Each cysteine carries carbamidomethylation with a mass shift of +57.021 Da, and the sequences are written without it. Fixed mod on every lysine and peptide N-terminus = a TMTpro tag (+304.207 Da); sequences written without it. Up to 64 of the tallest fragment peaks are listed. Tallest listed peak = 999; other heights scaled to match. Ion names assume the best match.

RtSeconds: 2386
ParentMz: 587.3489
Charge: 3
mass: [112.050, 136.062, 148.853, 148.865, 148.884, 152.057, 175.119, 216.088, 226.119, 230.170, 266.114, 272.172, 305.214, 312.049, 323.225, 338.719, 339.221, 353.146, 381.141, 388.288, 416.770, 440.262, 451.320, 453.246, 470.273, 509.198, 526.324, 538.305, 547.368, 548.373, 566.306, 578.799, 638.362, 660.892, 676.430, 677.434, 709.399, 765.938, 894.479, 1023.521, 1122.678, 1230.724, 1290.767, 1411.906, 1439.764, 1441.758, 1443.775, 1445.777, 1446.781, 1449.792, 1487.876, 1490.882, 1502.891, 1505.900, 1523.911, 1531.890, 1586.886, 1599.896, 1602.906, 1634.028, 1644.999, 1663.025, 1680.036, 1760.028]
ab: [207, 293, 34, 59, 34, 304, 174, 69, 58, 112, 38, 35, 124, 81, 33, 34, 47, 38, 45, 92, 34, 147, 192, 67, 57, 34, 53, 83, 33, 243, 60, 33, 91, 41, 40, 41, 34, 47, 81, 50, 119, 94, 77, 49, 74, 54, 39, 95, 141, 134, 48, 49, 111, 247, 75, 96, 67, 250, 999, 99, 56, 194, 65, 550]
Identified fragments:
y1	175.12
y4	470.27
y6	638.36
y7	709.40
y9	894.48
y10	1023.52
b4++	526.32
b5	1122.68
b7	1290.77
y4-NH3	453.25
parent	1760.03
intact tag	305.21
Putative peptide: KEGQAPAPPTR
Assignment confidence: high
Other candidates: none close
Calculated monoisotopic mass: 1759.0238 Da
Precursor error: +0.6 ppm
Share of listed intensity explained: 21%
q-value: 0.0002
From protein: Scinderin (Scin, Q60604)
Species: Mus musculus
Residues the ladder does not order: G3-Q4, P6-A7, P8-T10

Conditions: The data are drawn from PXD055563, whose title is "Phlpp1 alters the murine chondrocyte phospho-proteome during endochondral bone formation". The origin of the sample is Mus musculus. Experimental condition: material: chondrocytes; extract: phosphopeptide enriched (Fe-NTA); fraction: 06. Proteins were cut into peptides with trypsin. Spectrometer: Orbitrap Fusion Lumos.